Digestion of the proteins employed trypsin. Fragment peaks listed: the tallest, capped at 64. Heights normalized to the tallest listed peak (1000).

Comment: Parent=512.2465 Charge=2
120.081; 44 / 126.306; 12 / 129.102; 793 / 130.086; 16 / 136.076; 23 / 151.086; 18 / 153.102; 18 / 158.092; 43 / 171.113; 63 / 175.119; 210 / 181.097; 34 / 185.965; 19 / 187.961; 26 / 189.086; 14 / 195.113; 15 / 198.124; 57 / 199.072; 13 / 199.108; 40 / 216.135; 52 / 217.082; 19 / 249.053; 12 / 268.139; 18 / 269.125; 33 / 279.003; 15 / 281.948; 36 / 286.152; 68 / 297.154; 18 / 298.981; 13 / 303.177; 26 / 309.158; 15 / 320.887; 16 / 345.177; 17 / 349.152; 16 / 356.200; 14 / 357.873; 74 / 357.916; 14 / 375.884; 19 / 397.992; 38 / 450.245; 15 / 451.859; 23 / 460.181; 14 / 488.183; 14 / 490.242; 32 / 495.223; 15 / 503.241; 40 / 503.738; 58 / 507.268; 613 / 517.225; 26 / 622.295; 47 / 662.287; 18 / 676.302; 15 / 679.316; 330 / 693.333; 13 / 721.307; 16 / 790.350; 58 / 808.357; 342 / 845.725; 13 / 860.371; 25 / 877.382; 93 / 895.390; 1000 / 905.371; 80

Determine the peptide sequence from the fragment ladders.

Given a precursor m/z of 512.2465 and a charge of 2+, the neutral mass equals 1022.478 Da.

y series, C-terminal end first, starting from the mass of water plus a proton (19.018):
y1 175.119: +156.101 = R
y2 303.177: +128.058 = Q
y3 450.245: +147.068 = F
y4 507.268: +57.023 = G
y5 622.295: +115.027 = D
y6 679.316: +57.021 = G
y7 808.357: +129.041 = E
y8 895.390: +87.033 = S
From the last y ion up to MH+: 128.10 = K

b series from the N-terminal end, starting value H+ (1.007):
b2 216.135: +215.128 = perhaps K + S (order unknown)
b3 345.177: +129.042 = E
b5 517.225: +172.048 = perhaps D + G (order unknown)

The peptide that matches is KSEGDGFQR, with a calculated mass of 1022.478 Da.

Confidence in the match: high
Ions assigned: 175.119: y1 +R, 303.177: y2 +Q, 450.245: y3 +F, 507.268: y4 +G, 622.295: y5 +D, 679.316: y6 +G, 808.357: y7 +E, 895.390: y8 +S, 216.135: b2 +KS, 345.177: b3 +E, 517.225: b5 +GD, 158.092: y1-NH3, 286.152: y2-NH3, 490.242: y4-NH3, 662.287: y6-NH3, 790.350: y7-H2O, 877.382: y8-H2O, 198.124: b2-H2O, 199.108: b2-NH3, 503.241: prec-H2O++, 503.738: prec-NH3++, 189.086: int SE-CO, 199.072: int SE-H2O, 217.082: int SE, 120.081: Imm-F